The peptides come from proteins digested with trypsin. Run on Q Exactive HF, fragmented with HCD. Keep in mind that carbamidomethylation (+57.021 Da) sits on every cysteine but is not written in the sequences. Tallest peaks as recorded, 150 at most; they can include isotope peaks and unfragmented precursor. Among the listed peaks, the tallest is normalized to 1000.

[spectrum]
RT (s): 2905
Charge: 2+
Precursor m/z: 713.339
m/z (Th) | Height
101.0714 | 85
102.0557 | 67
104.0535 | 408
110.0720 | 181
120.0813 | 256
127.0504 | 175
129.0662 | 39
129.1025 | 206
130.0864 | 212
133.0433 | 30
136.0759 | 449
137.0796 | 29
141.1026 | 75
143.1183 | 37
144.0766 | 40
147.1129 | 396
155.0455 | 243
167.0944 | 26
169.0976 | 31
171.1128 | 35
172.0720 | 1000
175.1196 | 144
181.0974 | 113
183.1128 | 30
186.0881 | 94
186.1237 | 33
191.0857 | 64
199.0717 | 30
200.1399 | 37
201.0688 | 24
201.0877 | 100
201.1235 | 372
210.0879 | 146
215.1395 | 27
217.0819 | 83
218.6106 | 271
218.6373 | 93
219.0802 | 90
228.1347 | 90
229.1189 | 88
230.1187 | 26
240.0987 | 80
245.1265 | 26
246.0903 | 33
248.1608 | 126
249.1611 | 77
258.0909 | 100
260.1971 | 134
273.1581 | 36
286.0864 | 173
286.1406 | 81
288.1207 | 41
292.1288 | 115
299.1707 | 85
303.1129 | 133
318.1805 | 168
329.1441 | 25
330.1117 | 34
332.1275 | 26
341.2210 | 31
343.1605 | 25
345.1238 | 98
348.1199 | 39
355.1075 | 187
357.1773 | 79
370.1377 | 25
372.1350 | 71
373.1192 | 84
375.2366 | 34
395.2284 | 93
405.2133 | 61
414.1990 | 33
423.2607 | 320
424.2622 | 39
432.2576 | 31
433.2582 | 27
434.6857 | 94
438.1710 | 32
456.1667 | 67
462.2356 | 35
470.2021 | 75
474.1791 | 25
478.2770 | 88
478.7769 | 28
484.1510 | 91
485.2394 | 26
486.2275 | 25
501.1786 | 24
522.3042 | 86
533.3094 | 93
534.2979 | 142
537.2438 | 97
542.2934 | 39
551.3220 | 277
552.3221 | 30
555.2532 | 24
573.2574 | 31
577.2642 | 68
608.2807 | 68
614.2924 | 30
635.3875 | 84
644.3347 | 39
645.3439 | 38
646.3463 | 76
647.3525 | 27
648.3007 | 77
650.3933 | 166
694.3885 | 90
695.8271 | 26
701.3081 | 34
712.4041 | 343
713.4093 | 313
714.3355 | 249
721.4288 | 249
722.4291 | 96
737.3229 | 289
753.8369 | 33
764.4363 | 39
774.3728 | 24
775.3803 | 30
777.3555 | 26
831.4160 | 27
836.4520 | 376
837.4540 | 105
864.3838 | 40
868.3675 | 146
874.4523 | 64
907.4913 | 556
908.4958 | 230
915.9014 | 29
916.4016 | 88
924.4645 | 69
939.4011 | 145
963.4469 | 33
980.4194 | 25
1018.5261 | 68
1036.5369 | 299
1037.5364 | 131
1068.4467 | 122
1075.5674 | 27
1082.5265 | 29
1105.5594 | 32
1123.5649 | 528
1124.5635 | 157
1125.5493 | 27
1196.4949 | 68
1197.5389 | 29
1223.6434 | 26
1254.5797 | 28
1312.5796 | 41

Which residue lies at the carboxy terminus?
Lysine (K)

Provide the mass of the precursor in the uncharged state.
The expression (m/z − 1.00728) × 2 evaluates to 1424.663 Da.

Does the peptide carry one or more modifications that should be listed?
No, none to report.

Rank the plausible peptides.
GNMSEADAVQYIK
Chance of being right: 99%
Next best: none found

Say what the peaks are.
147.1129 y1, 260.1971 y2, 423.2607 y3, 551.3220 y4, 650.3933 y5, 721.4288 y6, 836.4520 y7, 907.4913 y8, 1036.5369 y9, 1123.5649 y10, 172.0720 b2, 303.1129 b3, 129.1025 y1-H2O, 130.0864 y1-NH3, 533.3094 y4-H2O, 534.2979 y4-NH3, 1018.5261 y9-H2O, 1105.5594 y10-H2O, 155.0455 b2-NH3, 286.0864 b3-NH3, 372.1350 b4-H2O, 373.1192 b4-NH3, 501.1786 b5-H2O, 144.0766 a2, 143.1183 int. AV-CO, 171.1128 int. AV, 191.0857 int. MS-CO, 199.0717 int. SE-H2O, 200.1399 int. VQ-CO, 201.0688 int. MS-H2O, 201.0877 int. EA, 217.0819 int. SE, 219.0802 int. MS, 228.1347 int. VQ, 246.0903 int. NM, 286.1406 int. DAV, 288.1207 int. SEA, 292.1288 int. QY, 299.1707 int. AVQ, 357.1773 int. ADAV, 405.2133 int. QYI, 414.1990 int. DAVQ, 462.2356 int. AVQY, 101.0714 immonium Q, 102.0557 immonium E, 104.0535 immonium M, 136.0759 immonium Y, 137.0796 immonium Y isotope, 424.2622 y3 isotope, 552.3221 y4 isotope, 722.4291 y6 isotope, 837.4540 y7 isotope, 908.4958 y8 isotope, 1037.5364 y9 isotope, 1124.5635 y10 isotope

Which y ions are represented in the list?
y1, y2, y3, y4, y5, y6, y7, y8, y9 and y10.